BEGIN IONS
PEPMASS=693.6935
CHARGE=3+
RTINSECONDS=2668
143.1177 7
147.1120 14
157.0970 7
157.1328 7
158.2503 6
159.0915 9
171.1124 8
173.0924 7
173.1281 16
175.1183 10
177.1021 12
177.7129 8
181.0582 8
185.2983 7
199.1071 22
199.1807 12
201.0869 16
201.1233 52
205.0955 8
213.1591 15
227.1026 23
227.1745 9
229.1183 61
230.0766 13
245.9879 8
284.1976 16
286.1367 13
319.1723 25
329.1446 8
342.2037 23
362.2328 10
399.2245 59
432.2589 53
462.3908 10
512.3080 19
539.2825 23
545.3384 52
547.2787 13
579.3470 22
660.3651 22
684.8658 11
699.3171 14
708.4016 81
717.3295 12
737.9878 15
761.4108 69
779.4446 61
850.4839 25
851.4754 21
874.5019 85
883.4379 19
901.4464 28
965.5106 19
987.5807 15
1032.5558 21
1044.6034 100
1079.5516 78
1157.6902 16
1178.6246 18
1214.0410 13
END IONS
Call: EALKN(+0.98)C(+57.02)LAVGGDAAYLISGR [0.80]; or another sequence or form [0.20]
Observed mass: 2078.059 Da
Explained peaks: 175.1183 = y1 | 319.1723 = y3 | 432.2589 = y4 | 545.3384 = y5 | 708.4016 = y6 | 779.4446 = y7 | 850.4839 = y8 | 965.5106 = y9 | 1079.5516 = y11 | 1178.6246 = y12 | 883.4379 = y17^2+ | 201.0869 = b2 | 717.3295 = b6 | 901.4464 = b8 | 539.2825 = b5-18 | 699.3171 = b6-18 | 173.0924 = a2 | 230.0766 = int(GGD) | 284.1976 = int(LAV) | 329.1446 = int(VGGD)

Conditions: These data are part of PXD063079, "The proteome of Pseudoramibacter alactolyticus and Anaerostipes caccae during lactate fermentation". Species listed for the study: Anaerostipes caccae and Pseudoramibacter alactolyticus. Recorded for this sample: material: cells; time: mid-exponential phase. Protease for the digest: trypsin. Acquisition details: instrument Q Exactive, fragmentation HCD.